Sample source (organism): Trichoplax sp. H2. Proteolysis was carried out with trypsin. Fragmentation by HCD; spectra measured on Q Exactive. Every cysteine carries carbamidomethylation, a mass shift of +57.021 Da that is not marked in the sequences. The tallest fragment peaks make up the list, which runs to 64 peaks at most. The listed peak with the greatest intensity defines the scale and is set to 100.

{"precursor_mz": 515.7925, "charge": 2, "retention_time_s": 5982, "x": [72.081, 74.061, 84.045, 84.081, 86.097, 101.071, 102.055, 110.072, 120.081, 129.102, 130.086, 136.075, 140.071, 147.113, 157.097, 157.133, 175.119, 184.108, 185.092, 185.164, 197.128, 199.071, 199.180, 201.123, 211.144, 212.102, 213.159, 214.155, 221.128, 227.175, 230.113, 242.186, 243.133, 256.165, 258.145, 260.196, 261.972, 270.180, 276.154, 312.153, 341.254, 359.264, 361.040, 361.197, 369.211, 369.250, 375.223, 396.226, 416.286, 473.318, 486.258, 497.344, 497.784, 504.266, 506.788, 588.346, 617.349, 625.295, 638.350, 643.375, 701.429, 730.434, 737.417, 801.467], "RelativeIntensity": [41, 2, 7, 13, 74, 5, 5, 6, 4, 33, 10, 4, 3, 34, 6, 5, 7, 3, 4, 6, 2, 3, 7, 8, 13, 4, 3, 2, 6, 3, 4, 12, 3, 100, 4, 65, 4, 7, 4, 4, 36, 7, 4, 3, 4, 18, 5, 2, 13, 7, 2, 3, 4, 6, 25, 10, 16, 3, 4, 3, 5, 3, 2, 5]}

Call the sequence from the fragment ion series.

Precursor m/z = 515.7925, charge = 2+, neutral mass = 1029.570 Da.

Here is the y series, read from the C-terminus and starting from water plus a proton (19.018):
y1 147.113: +128.095 = K
y2 276.154: +129.041 = E
y3 375.223: +99.069 = V
y4 504.266: +129.043 = E
y5 617.349: +113.083 = L/I
y6 730.434: +113.085 = L/I
y7 801.467: +71.033 = A
MH+ - last y ion: 229.11 = a gap that fits Q + T (order open)

These singly charged ions give only part of the sequence: [229.11]ALLEVEK. L stands for leucine or isoleucine, which have the same mass.

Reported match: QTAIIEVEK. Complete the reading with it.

QT accounts for the 229.11 gap (calc. 229.106).
The peptide's calculated mass is 1029.571 Da.

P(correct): 99%
Annotation: immonium V 72.081 | immonium T 74.061 | immonium E-H2O 84.045 | immonium K-NH3 84.081 | immonium L/I 86.097 | a_1+ 101.071 | immonium E 102.055 | y_1-H2O+ 129.102 | y_1-NH3+ 130.086 | y_1+ 147.113 | b_2-H2O+ 212.102 | b_2+ 230.113 | y_2-H2O+ 258.145 | y_2+ 276.154 | y_3+ 375.223 | b_4-H2O+ 396.226 | y_4-H2O+ 486.258 | y_4+ 504.266 | p-H2O++ 506.788 | y_5+ 617.349 | b_6-H2O+ 638.350 | y_6+ 730.434 | b_7-H2O+ 737.417 | y_7+ 801.467